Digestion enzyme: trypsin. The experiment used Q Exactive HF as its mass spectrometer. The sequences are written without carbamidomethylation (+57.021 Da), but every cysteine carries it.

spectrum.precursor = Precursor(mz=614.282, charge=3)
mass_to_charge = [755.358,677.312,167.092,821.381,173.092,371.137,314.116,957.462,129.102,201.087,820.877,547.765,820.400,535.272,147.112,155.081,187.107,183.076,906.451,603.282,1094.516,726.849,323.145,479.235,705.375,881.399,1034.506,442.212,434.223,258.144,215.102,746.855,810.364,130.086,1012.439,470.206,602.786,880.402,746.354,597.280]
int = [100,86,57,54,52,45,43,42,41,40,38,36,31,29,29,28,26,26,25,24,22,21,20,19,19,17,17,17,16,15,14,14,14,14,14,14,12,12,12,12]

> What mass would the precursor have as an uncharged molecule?
With 1.00728 as the proton mass, (m/z − 1.00728) × 3 = 1839.824 Da.

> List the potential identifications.
EAMGVMQHHDAVTGTEK
Reliability: secure
Other possibilities: n/a

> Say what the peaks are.
755.358 → y14 2+
677.312 → y12 2+
821.381 → y15 2+ isotope
173.092 → a2
371.137 → b4-H2O
314.116 → b3-H2O
957.462 → y9
129.102 → y1-H2O
201.087 → b2
820.877 → y15 2+
547.765 → y10 2+
820.400 → y8
535.272 → y5
147.112 → y1
183.076 → b2-H2O
603.282 → y11-NH3 2+
1094.516 → y10
726.849 → y13 2+
479.235 → y9 2+
705.375 → y7
434.223 → y4
258.144 → y2-H2O
746.855 → y14-H2O 2+ isotope
130.086 → y1-NH3
470.206 → b5-H2O
602.786 → y11-H2O 2+
746.354 → y14-H2O 2+

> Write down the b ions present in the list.
b2.

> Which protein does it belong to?
Alpha-mannosidase (A0A7M7GHV9), residues 416 to 432 (shared; other genes: 1).